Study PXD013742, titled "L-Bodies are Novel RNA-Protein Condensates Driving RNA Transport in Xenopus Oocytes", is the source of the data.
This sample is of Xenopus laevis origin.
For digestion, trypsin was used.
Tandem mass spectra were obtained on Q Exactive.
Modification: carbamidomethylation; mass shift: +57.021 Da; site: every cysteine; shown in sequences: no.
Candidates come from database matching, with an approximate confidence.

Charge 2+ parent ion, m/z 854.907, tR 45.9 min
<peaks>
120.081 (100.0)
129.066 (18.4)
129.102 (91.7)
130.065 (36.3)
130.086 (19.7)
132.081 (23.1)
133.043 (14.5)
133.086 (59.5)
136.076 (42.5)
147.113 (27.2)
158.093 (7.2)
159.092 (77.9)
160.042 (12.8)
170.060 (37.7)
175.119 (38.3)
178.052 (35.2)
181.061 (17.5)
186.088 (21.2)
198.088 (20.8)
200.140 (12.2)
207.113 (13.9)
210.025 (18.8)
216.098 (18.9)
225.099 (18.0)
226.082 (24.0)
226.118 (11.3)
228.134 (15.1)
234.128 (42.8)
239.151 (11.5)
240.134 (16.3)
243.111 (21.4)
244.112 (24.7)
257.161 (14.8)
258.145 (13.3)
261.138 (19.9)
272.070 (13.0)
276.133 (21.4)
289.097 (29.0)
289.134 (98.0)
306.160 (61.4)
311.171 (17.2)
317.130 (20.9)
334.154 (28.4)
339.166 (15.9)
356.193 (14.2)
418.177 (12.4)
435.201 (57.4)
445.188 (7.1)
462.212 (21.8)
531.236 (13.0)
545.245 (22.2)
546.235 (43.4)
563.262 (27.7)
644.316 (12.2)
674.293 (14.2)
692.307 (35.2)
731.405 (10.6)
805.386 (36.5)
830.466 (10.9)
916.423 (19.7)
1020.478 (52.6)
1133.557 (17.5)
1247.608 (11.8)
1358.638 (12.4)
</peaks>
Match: WFQNLSQLEQCQK
Match confidence: 99%
Other contenders: none
Formula: C75H113N21O23S
Explained intensity: 47%
Cleavages seen: 9 of 12
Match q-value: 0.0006
Observed mass: 1707.799 Da
Assigned peaks:
m/z 120.081: Imm-F
m/z 129.102: y1-H2O
m/z 130.086: y1-NH3
m/z 133.043: Imm-C(cam)
m/z 147.113: y1
m/z 159.092: Imm-W
m/z 257.161: y2-H2O
m/z 258.145: y2-NH3
m/z 306.160: a2
m/z 334.154: b2
m/z 356.193: int QNL
m/z 418.177: y3-NH3
m/z 435.201: y3
m/z 445.188: b3-NH3
m/z 462.212: b3
m/z 546.235: y4-NH3
m/z 563.262: y4
m/z 674.293: y5-H2O
m/z 692.307: y5
m/z 805.386: y6
m/z 916.423: y7-NH3
m/z 1020.478: y8
m/z 1133.557: y9
m/z 1247.608: y10
m/z 1358.638: y11-NH3